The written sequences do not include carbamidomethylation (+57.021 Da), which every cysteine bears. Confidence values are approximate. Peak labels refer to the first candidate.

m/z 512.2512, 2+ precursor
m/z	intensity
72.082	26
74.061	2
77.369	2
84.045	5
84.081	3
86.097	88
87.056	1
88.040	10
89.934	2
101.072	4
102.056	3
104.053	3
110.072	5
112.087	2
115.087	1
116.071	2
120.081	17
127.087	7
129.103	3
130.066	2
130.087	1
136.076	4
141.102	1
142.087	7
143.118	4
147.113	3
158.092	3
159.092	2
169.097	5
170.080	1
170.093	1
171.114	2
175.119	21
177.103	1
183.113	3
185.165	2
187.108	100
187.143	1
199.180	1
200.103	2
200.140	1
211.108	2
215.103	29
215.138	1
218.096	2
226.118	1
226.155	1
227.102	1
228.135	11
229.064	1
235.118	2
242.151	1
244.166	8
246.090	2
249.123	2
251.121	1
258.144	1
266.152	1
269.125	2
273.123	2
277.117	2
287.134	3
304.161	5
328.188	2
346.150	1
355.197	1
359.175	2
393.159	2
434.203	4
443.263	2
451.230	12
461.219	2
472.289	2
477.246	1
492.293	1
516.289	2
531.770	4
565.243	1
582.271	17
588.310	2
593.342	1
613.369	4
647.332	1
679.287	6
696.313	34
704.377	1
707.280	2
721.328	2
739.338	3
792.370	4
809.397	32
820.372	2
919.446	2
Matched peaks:
- 175.119: y1
- 304.161: y2
- 451.230: y3
- 582.271: y4
- 696.313: y5
- 809.397: y6
- 215.103: b2
- 328.188: b3
- 158.092: y1-NH3
- 287.134: y2-NH3
- 434.203: y3-NH3
- 565.243: y4-NH3
- 679.287: y5-NH3
- 792.370: y6-NH3
- 88.040: a1
- 187.108: a2
- 200.140: int. LN-CO
- 218.096: int. NM-CO
- 228.135: int. LN
- 246.090: int. NM
- 249.123: int. FE-CO
- 277.117: int. FE
- 359.175: int. LNM
- 393.159: int. NMF
- 72.082: imm. V
- 84.045: imm. E-H2O
- 86.097: imm. L/I
- 87.056: imm. N
- 102.056: imm. E
- 104.053: imm. M
- 112.087: imm. R-NH3
- 120.081: imm. F
Top hit: DVLNMFER (0.99)
Chemical formula: C44H70N12O14S; Monoisotopic mass: 1022.4855 Da; Mass error: +2.3 ppm; Explained intensity: 76%; Cleavages seen: 6 of 7; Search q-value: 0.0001; Neutral mass: 1022.488 Da; Residues the ladder does not order: D1-V2

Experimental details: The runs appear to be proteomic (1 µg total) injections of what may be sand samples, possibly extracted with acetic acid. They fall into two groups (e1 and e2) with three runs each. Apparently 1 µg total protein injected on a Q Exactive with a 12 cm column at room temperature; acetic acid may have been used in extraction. Proteins were subjected to digestion with trypsin. Method used for fragmentation: HCD.